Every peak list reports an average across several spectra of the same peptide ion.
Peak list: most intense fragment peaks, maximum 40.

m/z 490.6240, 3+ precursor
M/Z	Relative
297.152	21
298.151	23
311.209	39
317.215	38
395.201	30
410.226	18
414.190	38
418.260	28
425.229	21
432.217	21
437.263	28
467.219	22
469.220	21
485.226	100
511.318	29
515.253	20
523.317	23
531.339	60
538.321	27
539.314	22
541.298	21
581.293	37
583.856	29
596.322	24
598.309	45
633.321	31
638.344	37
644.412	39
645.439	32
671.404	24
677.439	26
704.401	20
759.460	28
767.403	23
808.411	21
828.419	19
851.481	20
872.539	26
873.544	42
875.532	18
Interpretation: TSPQAILDLITIGK - near certain
Mods: none | Molecular formula: C66H116N16O21 | Monoisotopic mass: 1468.8501 Da | Intensity explained: 51% | Backbone bonds with an ion: 8 of 13 | Order taken from the database: T1-Q4, I12-K14
Peak identities: 317.22 (y(3) +IGK) | 418.26 (y(4) +T) | 531.34 (y(5) +I) | 644.41 (y(6) +L) | 759.46 (y(7) +D) | 872.54 (y(8) +L) | 414.19 (b(4)) | 485.23 (b(5) +A) | 598.31 (b(6) +I) | 583.86 (y(11)-H2O++) | 467.22 (b(5)-H2O) | 581.29 (b(6)-NH3) | 808.41 (b(8)-H2O) | 297.15 (internal PQA) | 410.23 (internal PQAI) | 523.32 (internal PQAIL) | 638.34 (internal PQAILD)

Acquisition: The sample was obtained from Zea mays. Note that fragmentation was by CID.